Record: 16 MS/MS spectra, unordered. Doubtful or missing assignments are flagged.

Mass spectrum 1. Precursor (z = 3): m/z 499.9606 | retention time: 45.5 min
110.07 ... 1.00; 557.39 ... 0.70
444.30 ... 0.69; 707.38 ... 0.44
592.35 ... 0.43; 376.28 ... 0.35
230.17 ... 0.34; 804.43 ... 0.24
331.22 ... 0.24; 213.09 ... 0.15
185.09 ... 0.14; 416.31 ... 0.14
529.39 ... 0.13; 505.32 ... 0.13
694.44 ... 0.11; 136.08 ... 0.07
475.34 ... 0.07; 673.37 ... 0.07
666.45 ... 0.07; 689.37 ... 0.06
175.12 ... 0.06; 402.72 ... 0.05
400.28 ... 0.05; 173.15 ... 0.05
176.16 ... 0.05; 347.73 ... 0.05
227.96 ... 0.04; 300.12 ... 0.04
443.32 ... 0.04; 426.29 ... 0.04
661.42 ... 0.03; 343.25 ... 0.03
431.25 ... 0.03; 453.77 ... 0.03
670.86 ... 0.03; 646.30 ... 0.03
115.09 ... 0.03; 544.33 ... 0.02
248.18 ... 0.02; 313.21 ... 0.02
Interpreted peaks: 376.28: y_1; 505.32: y_2; 592.35: y_3; 707.38: y_4; 804.43: y_5; 402.72: y_5++; 331.22: b_1; 444.30: b_2; 557.39: b_3; 694.44: b_4; 347.73: b_4++; 453.77: b_6++; 689.37: y_4-H2O; 426.29: b_2-H2O; 416.31: a_2; 529.39: a_3; 666.45: a_4; 185.09: internal-PD-CO; 213.09: internal-PD; 300.12: internal-PDS; 110.07: immonium H; 230.17: tag ion
Top hit: [TMT6plex]-TIIHPDSEK[TMT6plex], firm, 99%
Molecular formula: C61[13C]8H114N14[15N]2O20
Order not fixed by the main ion series: none

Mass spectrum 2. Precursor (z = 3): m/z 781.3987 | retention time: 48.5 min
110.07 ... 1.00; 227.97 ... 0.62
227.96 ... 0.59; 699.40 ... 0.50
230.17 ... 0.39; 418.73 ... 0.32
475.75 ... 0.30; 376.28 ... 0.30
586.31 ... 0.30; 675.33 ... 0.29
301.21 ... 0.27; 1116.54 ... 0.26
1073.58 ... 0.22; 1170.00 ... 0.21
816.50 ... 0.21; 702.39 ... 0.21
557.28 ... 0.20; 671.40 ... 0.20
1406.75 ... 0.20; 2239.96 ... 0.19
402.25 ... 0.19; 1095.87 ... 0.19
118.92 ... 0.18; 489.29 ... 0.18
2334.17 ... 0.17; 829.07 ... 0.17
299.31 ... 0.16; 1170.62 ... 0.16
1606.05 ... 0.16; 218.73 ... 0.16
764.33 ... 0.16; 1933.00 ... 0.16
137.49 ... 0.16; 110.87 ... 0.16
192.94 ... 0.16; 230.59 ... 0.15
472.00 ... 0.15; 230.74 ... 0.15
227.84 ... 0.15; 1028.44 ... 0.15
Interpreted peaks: 702.39: y_7; 1116.54: y_11; 301.21: b_1; 586.31: b_4; 699.40: b_5; 418.73: b_6++; 475.75: b_7++; 557.28: b_8++; 671.40: a_5; 110.07: immonium H; 230.17: tag ion
Top hit: [TMT6plex]-ANGNLHNYINGQDQGVAATR, good, 90%
Molecular formula: C95[13C]4H157N32[15N]O33
Order not fixed by the main ion series: N2-N4, N10-D13, Q14-R20

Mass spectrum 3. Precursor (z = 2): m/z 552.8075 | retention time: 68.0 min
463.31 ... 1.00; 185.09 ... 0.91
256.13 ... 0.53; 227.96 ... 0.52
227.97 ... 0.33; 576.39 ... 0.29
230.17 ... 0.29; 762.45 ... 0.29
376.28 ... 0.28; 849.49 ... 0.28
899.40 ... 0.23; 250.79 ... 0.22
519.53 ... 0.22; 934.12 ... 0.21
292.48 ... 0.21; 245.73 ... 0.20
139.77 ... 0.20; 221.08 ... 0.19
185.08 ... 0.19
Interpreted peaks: 376.28: y_1; 463.31: y_2; 576.39: y_3; 762.45: y_5; 849.49: y_6; 185.09: b_2; 256.13: b_3; 230.17: tag ion
Top hit: [Acetyl]-AAASGELSK[TMT6plex], firm, 99%
Molecular formula: C44[13C]4H82N11[15N]O17
Order not fixed by the main ion series: A1-A2, G5-E6

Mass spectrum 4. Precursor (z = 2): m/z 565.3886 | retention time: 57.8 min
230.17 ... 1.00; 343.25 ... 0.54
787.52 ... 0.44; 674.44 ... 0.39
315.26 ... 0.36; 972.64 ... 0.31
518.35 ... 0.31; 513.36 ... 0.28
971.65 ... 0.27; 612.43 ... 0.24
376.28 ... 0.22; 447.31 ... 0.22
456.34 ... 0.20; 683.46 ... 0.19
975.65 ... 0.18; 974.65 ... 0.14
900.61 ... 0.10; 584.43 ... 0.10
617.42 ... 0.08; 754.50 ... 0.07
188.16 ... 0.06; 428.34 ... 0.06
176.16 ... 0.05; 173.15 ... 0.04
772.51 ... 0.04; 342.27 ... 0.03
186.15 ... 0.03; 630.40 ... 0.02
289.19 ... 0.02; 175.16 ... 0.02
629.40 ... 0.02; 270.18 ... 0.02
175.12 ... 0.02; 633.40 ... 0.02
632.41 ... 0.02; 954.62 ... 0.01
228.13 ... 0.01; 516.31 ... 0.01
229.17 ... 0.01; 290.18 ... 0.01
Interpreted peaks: 376.28: y_1; 447.31: y_2; 518.35: y_3; 617.42: y_4; 674.44: y_5; 787.52: y_6; 343.25: b_1; 456.34: b_2; 513.36: b_3; 612.43: b_4; 683.46: b_5; 754.50: b_6; 315.26: a_1; 428.34: a_2; 584.43: a_4; 228.13: internal-GVA; 270.18: internal-IGV; 230.17: tag ion
Top hit: [TMT6plex]-IIGVAAK[TMT6plex], firm, 99%
Molecular formula: C47[13C]8H98N10[15N]2O12
Order not fixed by the main ion series: none

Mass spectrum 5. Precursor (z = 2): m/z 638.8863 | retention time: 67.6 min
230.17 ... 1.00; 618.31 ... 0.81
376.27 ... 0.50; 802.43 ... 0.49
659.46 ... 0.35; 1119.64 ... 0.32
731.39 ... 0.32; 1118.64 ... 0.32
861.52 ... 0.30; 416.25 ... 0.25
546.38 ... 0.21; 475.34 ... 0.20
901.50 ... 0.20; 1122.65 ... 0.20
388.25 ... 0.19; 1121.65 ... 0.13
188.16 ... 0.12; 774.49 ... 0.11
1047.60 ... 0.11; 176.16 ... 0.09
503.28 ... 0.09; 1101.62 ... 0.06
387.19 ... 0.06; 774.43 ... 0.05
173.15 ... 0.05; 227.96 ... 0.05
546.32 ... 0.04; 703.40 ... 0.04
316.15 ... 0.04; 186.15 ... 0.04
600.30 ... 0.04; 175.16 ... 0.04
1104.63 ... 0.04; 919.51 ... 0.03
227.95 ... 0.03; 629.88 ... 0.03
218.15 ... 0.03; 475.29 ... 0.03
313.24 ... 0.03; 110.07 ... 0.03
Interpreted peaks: 376.27: y_1; 475.34: y_2; 546.38: y_3; 659.46: y_4; 774.49: y_5; 861.52: y_6; 416.25: b_1; 503.28: b_2; 618.31: b_3; 731.39: b_4; 802.43: b_5; 901.50: b_6; 600.30: b_3-H2O; 388.25: a_1; 475.29: a_2; 703.40: a_4; 774.43: a_5; 629.88: p-H2O++; 316.15: internal-SDL; 387.19: internal-SDLA; 230.17: tag ion
Top hit: [TMT6plex]-WSDLAVK[TMT6plex], firm, 99%
Molecular formula: C54[13C]8H99N11[15N]2O15
Order not fixed by the main ion series: none

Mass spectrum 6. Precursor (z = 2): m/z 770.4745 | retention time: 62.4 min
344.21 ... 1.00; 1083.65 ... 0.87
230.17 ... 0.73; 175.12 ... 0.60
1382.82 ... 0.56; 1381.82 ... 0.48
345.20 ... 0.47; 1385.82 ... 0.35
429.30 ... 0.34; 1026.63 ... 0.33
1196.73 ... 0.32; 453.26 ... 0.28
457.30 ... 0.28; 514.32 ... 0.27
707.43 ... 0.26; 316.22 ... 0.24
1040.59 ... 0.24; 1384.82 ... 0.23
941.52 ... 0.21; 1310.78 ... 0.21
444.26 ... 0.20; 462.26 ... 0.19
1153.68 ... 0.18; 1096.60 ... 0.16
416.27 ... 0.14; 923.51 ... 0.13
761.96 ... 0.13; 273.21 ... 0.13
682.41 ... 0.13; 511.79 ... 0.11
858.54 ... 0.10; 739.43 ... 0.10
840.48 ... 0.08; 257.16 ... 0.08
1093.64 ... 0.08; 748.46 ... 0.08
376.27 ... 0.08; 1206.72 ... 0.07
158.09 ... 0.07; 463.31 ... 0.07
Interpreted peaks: 175.12: y_1; 858.54: y_8; 1026.63: y_10; 1083.65: y_11; 1196.73: y_12; 344.21: b_1; 457.30: b_2; 514.32: b_3; 682.41: b_5; 739.43: b_6; 840.48: b_7; 941.52: b_8; 1040.59: b_9; 1153.68: b_10; 158.09: y_1-NH3; 257.16: y_2-NH3; 923.51: b_8-H2O; 316.22: a_1; 429.30: a_2; 761.96: p-NH3++; 230.17: tag ion
Top hit: [TMT6plex]-NIGPAGTTVIIVR, firm, 99%
Molecular formula: C66[13C]4H123N18[15N]O19
Order not fixed by the main ion series: P4-A5, I11-V12

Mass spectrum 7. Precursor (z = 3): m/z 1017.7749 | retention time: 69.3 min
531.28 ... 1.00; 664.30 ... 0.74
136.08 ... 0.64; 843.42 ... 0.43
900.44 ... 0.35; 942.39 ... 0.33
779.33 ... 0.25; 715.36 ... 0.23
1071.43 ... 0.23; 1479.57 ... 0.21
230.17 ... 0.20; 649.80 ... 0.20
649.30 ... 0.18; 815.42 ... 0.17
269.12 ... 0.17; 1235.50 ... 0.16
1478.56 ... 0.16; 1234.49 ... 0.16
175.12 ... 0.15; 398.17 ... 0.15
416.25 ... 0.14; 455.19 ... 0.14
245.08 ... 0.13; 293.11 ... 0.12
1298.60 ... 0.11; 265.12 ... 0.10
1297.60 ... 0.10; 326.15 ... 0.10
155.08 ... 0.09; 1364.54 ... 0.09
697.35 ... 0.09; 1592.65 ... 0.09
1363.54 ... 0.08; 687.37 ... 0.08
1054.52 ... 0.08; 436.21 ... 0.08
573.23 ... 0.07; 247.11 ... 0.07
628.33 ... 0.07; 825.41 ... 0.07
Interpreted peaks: 175.12: y_1; 436.21: y_4; 664.30: y_7; 779.33: y_8; 942.39: y_9; 1071.43: y_10; 1234.49: y_11; 1363.54: y_12; 1478.56: y_13; 416.25: b_1; 531.28: b_2; 628.33: b_3; 715.36: b_4; 843.42: b_5; 900.44: b_6; 1054.52: b_8; 1297.60: b_10; 697.35: b_4-H2O; 825.41: b_5-H2O; 687.37: a_4; 815.42: a_5; 155.08: internal-GP; 245.08: internal-DE; 265.12: internal-EY-CO; 269.12: internal-PGN; 293.11: internal-EY; 326.15: internal-GPGN; 398.17: internal-PGNE; 136.08: immonium Y; 230.17: tag ion; 1235.50: y_11 13C; 1298.60: b_10 13C; 1364.54: y_12 13C; 1479.57: y_13 13C
Top hit: [TMT6plex]-WDPSQGPGNEYIDEYEYDGGNSSSR, firm, 99%
Molecular formula: C128[13C]4H184N33[15N]O50
Order not fixed by the main ion series: P7-G8, N9-E10, Y11-I12, G19-N21

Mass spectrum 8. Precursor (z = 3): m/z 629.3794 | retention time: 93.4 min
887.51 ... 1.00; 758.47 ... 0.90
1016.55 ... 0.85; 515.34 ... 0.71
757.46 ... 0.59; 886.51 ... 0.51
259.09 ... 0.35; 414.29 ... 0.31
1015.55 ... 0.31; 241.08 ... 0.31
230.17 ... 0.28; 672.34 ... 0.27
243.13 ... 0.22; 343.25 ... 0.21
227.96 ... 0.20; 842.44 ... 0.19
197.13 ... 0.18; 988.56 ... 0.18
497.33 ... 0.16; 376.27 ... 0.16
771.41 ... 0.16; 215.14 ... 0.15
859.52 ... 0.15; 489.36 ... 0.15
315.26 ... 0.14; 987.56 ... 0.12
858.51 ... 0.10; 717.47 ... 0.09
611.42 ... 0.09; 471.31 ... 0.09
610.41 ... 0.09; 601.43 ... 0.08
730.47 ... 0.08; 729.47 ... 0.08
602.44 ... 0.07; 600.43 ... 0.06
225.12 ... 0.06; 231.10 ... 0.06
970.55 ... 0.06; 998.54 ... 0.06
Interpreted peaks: 376.27: y_1; 489.36: y_2; 602.44: y_3; 717.47: y_4; 672.34: b_4; 771.41: b_5; 842.44: b_6; 230.17: tag ion
Top hit: [TMT6plex]-ESPEVALTLDILK[TMT6plex], good, 90%
Molecular formula: C80[13C]8H150N16[15N]2O26
Order not fixed by the main ion series: E1-E4, L7-L9

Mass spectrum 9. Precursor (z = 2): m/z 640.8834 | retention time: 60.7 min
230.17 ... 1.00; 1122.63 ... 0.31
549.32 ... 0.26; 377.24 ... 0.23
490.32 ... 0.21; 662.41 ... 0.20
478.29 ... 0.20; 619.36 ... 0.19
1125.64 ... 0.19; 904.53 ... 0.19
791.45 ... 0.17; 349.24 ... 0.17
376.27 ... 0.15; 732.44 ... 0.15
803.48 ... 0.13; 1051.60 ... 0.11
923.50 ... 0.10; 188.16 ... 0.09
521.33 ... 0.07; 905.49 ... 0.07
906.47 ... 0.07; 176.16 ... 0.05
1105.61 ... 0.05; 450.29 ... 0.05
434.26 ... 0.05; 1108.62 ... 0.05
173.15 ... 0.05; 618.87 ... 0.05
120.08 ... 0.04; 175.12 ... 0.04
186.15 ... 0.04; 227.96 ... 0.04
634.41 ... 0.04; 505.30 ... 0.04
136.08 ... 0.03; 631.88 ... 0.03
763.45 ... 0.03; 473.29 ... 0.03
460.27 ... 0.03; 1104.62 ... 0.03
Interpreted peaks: 376.27: y_1; 490.32: y_2; 619.36: y_3; 732.44: y_4; 803.48: y_5; 904.53: y_6; 377.24: b_1; 478.29: b_2; 549.32: b_3; 662.41: b_4; 791.45: b_5; 905.49: b_6; 473.29: y_2-NH3; 460.27: b_2-H2O; 349.24: a_1; 450.29: a_2; 521.33: a_3; 634.41: a_4; 763.45: a_5; 631.88: p-H2O++; 120.08: immonium F; 230.17: tag ion
Top hit: [TMT6plex]-FTALENK[TMT6plex], firm, 99%
Molecular formula: C53[13C]8H99N11[15N]2O16
Order not fixed by the main ion series: none

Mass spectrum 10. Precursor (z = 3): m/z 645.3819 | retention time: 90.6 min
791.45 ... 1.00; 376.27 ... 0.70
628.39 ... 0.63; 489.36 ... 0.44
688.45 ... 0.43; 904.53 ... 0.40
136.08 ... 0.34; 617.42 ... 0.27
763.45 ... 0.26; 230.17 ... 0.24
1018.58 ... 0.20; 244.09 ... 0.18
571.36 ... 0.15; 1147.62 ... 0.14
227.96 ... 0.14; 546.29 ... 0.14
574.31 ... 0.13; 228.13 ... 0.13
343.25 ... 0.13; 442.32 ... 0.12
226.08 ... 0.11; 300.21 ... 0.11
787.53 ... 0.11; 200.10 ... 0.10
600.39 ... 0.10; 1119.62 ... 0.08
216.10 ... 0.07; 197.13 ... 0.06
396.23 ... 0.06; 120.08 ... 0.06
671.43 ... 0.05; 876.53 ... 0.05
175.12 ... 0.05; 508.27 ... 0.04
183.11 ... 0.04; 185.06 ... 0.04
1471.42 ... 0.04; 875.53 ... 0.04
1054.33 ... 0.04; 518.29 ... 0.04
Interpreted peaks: 376.27: y_1; 489.36: y_2; 617.42: y_3; 688.45: y_4; 787.53: y_5; 343.25: b_1; 442.32: b_2; 571.36: b_3; 628.39: b_4; 791.45: b_5; 904.53: b_6; 1018.58: b_7; 1147.62: b_8; 600.39: y_3-NH3; 671.43: y_4-NH3; 763.45: a_5; 876.53: a_6; 1119.62: a_8; 200.10: internal-AQ; 216.10: internal-NE-CO; 226.08: internal-NE-H2O; 228.13: internal-LN; 244.09: internal-NE; 136.08: immonium Y; 230.17: tag ion
Top hit: [TMT6plex]-LVEGYLNEVAQIK[TMT6plex], firm, 99%
Molecular formula: C83[13C]8H150N18[15N]2O25
Order not fixed by the main ion series: none

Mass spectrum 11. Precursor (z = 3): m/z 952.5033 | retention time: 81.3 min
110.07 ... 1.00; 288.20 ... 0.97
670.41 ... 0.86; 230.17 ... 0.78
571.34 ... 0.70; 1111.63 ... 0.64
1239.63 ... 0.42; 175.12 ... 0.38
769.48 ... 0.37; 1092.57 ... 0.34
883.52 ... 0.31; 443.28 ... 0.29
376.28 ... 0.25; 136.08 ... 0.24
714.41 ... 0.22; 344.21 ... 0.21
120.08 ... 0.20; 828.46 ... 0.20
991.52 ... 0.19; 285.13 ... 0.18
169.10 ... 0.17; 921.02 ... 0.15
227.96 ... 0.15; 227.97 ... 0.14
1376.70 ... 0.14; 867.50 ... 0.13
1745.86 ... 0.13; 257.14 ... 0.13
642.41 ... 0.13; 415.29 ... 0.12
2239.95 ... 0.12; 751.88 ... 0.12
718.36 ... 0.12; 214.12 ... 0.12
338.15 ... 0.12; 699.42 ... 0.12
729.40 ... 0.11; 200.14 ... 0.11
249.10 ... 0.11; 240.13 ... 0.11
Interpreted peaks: 175.12: y_1; 288.20: y_2; 714.41: y_6; 828.46: y_7; 991.52: y_8; 1092.57: y_9; 1239.63: y_10; 1376.70: y_11; 344.21: b_1; 443.28: b_2; 571.34: b_3; 670.41: b_4; 769.48: b_5; 883.52: b_6; 1111.63: b_8; 415.29: a_2; 642.41: a_4; 169.10: internal-PA; 214.12: internal-VN; 240.13: internal-PAA; 257.14: internal-HF-CO; 285.13: internal-HF; 338.15: internal-AEH; 110.07: immonium H; 120.08: immonium F; 136.08: immonium Y; 230.17: tag ion
Top hit: [TMT6plex]-NVQVVNLDPAAEHFTYNPLTDIR, firm, 99%
Molecular formula: C125[13C]4H200N33[15N]O39
Order not fixed by the main ion series: L7-D8, P9-E12, P18-D21

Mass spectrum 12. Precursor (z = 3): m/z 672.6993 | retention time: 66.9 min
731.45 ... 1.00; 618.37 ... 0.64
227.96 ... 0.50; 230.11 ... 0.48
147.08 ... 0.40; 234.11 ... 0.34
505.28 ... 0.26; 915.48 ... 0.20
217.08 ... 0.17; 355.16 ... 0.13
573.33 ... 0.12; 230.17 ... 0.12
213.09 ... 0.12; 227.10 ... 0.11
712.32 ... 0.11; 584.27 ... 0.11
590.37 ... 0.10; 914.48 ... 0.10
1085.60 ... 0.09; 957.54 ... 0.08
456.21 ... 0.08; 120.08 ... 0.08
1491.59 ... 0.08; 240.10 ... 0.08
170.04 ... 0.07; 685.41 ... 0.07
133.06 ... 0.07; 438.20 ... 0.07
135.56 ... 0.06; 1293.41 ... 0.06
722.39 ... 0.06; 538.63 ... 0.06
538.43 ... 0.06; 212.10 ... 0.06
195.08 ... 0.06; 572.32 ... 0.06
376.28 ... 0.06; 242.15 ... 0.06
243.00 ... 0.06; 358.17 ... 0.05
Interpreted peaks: 147.08: y_1; 234.11: y_2; 505.28: b_3; 618.37: b_4; 731.45: b_5; 957.54: b_7; 1085.60: b_8; 217.08: y_2-NH3; 590.37: a_4; 212.10: internal-QT-H2O; 227.10: internal-PE; 230.11: internal-QT; 242.15: internal-VAA; 355.16: internal-PEQ; 358.17: internal-QTQ; 456.21: internal-PEQT; 584.27: internal-PEQTQ; 712.32: internal-PEQTQQ; 230.17: tag ion
Top hit: [TMT6plex]-STSLLPEQTQQVAAVSQ, good, 90%
Molecular formula: C83[13C]4H147N22[15N]O31
Order not fixed by the main ion series: S1-S3, P6-E7, T9-V15

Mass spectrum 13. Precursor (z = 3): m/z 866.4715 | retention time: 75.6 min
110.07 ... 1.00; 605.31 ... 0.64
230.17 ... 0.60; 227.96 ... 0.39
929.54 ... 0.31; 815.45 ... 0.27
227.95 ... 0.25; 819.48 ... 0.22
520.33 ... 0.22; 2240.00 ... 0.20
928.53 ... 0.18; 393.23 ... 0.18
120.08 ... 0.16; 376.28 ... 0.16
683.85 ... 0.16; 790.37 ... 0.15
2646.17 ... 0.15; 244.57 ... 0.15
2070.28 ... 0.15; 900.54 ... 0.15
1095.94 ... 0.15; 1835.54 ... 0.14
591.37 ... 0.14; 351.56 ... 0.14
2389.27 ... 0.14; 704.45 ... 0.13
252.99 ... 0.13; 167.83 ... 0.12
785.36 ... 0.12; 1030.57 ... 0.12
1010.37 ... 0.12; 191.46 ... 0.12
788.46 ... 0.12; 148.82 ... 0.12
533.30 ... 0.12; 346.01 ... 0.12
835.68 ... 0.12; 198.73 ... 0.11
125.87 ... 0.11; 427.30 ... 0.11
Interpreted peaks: 376.28: y_1; 520.33: y_3; 591.37: y_4; 704.45: y_5; 819.48: y_6; 393.23: b_1; 605.31: b_3; 815.45: b_5; 928.53: b_6; 533.30: b_7++; 900.54: y_7-H2O; 110.07: immonium H; 230.17: tag ion
Top hit: [TMT6plex]-YPDPLIHANDSVQVDIASGK[TMT6plex], firm, 99%
Molecular formula: C110[13C]8H187N27[15N]2O36
Order not fixed by the main ion series: P2-D3, P4-L5, A8-V14, S18-G19

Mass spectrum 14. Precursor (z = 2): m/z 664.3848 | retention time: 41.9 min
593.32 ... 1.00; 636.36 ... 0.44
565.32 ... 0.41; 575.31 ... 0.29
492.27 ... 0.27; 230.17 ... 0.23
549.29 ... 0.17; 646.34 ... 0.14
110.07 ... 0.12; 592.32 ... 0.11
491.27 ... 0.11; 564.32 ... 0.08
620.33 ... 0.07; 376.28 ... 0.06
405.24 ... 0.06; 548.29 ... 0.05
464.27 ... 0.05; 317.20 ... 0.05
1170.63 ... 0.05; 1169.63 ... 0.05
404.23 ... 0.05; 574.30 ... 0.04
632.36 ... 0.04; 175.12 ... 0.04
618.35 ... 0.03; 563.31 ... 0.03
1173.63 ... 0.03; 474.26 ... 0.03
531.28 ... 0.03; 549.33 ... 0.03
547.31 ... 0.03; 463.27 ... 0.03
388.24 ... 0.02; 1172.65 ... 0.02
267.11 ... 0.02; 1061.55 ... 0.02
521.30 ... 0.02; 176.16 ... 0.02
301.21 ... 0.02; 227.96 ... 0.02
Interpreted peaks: 376.28: y_1; 301.21: b_1; 388.24: b_2; 230.17: tag ion
Top hit: [TMT6plex]-ASVSSQYK[TMT6plex], good, 90%
Molecular formula: C53[13C]8H100N12[15N]2O18
Order not fixed by the main ion series: V3-Y7

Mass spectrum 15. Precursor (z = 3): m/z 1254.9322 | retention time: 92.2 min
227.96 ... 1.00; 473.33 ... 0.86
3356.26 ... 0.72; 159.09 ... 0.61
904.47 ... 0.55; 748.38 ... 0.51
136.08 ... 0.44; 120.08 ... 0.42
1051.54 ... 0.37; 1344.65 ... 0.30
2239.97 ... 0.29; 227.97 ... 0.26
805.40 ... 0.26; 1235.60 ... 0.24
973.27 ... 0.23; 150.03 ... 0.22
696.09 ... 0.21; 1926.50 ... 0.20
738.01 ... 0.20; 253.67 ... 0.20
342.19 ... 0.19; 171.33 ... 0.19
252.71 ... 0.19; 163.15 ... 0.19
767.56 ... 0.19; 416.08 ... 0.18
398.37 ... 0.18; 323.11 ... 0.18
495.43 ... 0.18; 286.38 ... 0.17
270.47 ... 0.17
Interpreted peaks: 473.33: y_2; 748.38: b_4; 805.40: b_5; 904.47: b_6; 1051.54: b_7; 120.08: immonium F; 136.08: immonium Y; 159.09: immonium W
Top hit: [TMT6plex]-QQFDGVFYEWVPYTNAPNPC[Carbamidomethyl]ELNC[Carbamidomethyl]MPK[TMT6plex], tentative, 60%

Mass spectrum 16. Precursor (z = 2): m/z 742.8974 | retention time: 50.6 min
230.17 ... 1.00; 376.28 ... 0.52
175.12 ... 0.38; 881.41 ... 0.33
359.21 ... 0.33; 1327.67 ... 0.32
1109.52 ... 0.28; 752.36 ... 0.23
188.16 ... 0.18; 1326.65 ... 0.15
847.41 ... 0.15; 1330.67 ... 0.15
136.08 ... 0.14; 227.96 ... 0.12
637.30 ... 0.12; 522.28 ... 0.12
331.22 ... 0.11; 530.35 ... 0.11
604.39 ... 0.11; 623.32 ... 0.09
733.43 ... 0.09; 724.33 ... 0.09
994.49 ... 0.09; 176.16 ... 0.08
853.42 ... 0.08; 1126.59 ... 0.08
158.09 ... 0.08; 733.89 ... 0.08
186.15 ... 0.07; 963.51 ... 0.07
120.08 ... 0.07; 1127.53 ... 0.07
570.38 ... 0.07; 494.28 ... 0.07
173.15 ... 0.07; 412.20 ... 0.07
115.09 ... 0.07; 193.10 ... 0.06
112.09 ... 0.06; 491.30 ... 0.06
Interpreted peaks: 376.28: y_1; 491.30: y_2; 604.39: y_3; 733.43: y_4; 963.51: y_6; 1126.59: y_7; 359.21: b_1; 522.28: b_2; 623.32: b_3; 752.36: b_4; 881.41: b_5; 994.49: b_6; 1109.52: b_7; 331.22: a_1; 494.28: a_2; 853.42: a_5; 733.89: p-H2O++; 136.08: immonium Y; 230.17: tag ion
Top hit: [TMT6plex]-EYTEEIDK[TMT6plex], firm, 99%
Molecular formula: C60[13C]8H107N11[15N]2O23
Order not fixed by the main ion series: none

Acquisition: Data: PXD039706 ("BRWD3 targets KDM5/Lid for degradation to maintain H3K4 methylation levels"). Sample organism: Drosophila melanogaster. Experimental condition: material: embryos; time: 18-24 h after egg laying; extract: anti-HA immunoprecipitation; mixed conditions: BRWD3-HA IP and Oregon-R control IP, 3 replicates each. Digestion was done with trypsin. How were the spectra acquired? On Orbitrap Fusion, using HCD.